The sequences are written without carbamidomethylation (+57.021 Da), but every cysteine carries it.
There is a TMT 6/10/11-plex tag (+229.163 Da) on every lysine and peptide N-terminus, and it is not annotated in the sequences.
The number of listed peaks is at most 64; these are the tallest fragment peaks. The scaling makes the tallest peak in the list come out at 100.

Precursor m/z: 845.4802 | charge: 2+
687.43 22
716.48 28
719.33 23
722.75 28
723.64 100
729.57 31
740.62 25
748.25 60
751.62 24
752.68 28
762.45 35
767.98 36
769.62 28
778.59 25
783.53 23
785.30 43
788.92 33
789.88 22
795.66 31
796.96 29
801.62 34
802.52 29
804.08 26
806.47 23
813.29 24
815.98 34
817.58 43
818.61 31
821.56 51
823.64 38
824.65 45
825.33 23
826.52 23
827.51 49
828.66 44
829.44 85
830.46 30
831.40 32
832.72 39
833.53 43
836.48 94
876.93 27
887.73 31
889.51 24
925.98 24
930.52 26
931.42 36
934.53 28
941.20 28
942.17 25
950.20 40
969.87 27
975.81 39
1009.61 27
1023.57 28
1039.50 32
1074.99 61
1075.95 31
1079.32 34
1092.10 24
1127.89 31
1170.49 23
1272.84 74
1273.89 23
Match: GMPVTLIGEAVFAR (prob. 0.30) or other (prob. 0.70)
Peak identities: y9 = 975.81, y12 = 1272.84, b9 = 1127.89, p-H2O 2+ = 836.48, y12 isotope = 1273.89

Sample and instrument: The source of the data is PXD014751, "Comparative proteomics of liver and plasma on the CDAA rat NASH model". Derived from Rattus norvegicus. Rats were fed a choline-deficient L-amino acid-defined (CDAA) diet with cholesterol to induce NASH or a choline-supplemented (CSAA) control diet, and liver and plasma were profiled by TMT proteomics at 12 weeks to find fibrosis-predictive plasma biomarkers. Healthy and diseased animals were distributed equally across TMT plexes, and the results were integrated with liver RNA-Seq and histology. Recorded for this sample: strain: Han Wistar (RjHan:WI); time: 12 weeks on diet; diet: CDAA and CSAA animals mixed in one TMT plex. Proteins were proteolysed with trypsin. Fragmentation was carried out by CID, with Orbitrap Fusion Lumos as the instrument. Fragment m/z values are accurate only to about 0.5.